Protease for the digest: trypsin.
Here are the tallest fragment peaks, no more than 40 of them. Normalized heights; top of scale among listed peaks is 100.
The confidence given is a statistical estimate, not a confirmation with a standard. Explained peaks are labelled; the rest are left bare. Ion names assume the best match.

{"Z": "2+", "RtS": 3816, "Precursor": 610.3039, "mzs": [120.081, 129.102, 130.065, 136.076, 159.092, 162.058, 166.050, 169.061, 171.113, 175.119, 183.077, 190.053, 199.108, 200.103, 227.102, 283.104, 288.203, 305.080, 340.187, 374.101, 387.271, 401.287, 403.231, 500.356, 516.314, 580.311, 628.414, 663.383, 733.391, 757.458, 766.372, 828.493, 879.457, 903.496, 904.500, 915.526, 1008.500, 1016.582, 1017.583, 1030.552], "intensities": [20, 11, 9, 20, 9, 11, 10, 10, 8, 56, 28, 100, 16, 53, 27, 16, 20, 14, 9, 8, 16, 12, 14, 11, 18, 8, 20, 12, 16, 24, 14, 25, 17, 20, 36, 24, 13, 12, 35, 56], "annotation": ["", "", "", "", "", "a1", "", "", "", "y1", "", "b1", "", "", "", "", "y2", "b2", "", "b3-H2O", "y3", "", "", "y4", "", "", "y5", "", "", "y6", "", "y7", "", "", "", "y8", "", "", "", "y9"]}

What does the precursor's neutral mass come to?
The m/z less the proton mass (1.00728), all multiplied by 2, is 1218.593 Da.

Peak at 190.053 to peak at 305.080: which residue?
Peak-to-peak difference 115.027; matches aspartate (D), residue mass 115.027.

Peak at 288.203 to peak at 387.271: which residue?
Gap: 99.068 | Match: valine (V) | Residue mass: 99.068

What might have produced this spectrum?
1. [Acetyl]-M[Oxidation]DSAEQIVLR | secure, 99%